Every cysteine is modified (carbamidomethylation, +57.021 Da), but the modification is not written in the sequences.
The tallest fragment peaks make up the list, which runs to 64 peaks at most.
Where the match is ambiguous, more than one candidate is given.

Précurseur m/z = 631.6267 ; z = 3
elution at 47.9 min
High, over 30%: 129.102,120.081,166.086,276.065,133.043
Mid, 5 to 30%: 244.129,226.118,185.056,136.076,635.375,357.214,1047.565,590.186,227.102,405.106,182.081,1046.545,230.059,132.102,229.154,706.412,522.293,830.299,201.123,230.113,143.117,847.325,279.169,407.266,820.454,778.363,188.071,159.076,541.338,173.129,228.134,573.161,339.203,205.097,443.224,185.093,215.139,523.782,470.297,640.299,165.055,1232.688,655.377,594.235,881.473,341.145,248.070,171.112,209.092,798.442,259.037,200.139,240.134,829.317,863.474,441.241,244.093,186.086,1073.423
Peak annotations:
imm. F	120.081
a1	133.043
y1	166.086
internal NA	186.086
internal AK	200.139
internal EP-18	209.092
internal EP	227.102
internal EN	244.093
internal DK	244.129
a2	248.070
b2	276.065
y2	279.169
internal PEN	341.145
internal LDK	357.214
b3	405.106
y3	407.266
internal ENAK	443.224
internal LDKL	470.297
y4	522.293
y9^2	523.782
b5-17	573.161
b5	590.186
b10^2	594.235
y5	635.375
y6	706.412
y7	820.454
b7-18	829.317
b7-17	830.299
b7	847.325
y9	1046.545
b9	1073.423
Rank 1: CDENAKEPENALDKLF - high
Elemental formula: C80H125N21O30S; Calculated monoisotopic mass: 1891.8622 Da; Error: -2.1 ppm; Explained intensity: 53%; Cleavages seen: 11 of 15; From protein: Transcription elongation factor, mitochondrial (TEFM, Q96QE5); Position in protein: 50-65; Precursor neutral mass: 1891.858 Da

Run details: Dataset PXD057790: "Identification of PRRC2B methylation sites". The sample originates from Homo sapiens. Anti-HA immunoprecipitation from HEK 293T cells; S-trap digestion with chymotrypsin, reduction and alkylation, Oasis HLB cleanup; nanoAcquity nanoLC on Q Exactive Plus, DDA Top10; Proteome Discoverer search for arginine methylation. The sample was digested using chymotrypsin. Fragmentation was done with HCD.